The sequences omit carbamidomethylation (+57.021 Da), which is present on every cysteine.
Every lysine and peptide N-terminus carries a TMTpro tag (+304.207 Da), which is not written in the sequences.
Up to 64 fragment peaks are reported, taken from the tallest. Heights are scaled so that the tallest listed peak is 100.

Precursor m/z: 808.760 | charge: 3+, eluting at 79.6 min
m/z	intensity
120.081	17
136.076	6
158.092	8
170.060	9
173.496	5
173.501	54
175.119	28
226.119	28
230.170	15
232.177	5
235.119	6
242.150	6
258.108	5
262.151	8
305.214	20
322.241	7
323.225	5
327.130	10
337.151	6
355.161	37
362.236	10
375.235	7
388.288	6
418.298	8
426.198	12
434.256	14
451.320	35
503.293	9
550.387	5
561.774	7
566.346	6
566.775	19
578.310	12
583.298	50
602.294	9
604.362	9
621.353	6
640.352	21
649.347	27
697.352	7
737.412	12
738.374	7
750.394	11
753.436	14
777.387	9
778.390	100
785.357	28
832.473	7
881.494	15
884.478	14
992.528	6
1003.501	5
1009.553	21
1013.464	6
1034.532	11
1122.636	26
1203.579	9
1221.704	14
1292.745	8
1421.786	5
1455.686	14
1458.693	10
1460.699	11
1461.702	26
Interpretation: ESGAEPQEAVLQQLHQLSR [very likely]
PTMs: only the fixed ones; Molecular formula: C97[13C]7H171N29[15N]2O35; Monoisotopic mass: 2423.2729 Da; Cleavages seen: 16 of 18; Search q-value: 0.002; Order not fixed by the main ion series: S2-G3, P6-Q7
Fragment matches: 158.09: y1-17, 175.12: y1, 258.11: internal GAE, 262.15: y2, 305.21: intact tag, 337.15: internal EPQ-18, 355.16: internal EPQ, 375.24: y3, 426.20: internal AEPQ, 434.26: b1, 503.29: y4, 578.31: b3, 621.35: a4, 640.35: y5, 649.35: b4, 750.39: a5, 753.44: y6, 778.39: b5, 881.49: y7, 992.53: y8-17, 1003.50: b7, 1009.55: y8, 1122.64: y9, 1203.58: b9, 1221.70: y10, 1292.75: y11, 1421.79: y12

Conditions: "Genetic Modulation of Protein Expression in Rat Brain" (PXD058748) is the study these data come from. This one is from Rattus norvegicus. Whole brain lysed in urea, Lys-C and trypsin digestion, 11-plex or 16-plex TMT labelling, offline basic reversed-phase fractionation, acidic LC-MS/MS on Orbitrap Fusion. The sample: material: whole brain. Peptides were produced with trypsin as the protease. Tandem mass spectra were obtained on Orbitrap Fusion by means of HCD fragmentation.